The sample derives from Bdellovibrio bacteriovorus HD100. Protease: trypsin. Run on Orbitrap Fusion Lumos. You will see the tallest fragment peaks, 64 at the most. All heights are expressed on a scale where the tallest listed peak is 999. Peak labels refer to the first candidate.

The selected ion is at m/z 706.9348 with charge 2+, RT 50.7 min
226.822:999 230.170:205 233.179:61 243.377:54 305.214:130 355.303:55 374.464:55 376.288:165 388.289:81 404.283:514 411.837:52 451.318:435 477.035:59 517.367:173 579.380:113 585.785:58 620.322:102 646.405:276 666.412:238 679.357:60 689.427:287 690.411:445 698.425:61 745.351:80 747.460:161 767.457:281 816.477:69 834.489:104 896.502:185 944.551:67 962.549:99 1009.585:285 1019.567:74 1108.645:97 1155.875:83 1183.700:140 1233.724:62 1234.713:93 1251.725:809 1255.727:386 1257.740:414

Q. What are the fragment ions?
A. y1 = 451.318, y2 = 579.380, y3 = 666.412, y4 = 767.457, y5 = 896.502, y6 = 1009.585, b1 = 404.283, b2 = 517.367, b3 = 646.405, b4 = 747.460, b5 = 834.489, b6 = 962.549, b5-H2O = 816.477, a1 = 376.288, parent-NH3²⁺ = 698.425, intact tag = 305.214

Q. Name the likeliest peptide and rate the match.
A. [+304.2071]-VLETSQK[+304.2071] [0.99]

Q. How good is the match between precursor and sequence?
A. The m/z calculates to 706.9339, so the error is +1.3 ppm.

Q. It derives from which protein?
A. TolA protein (Bd0676, Q6MQ11), residues 461 to 467.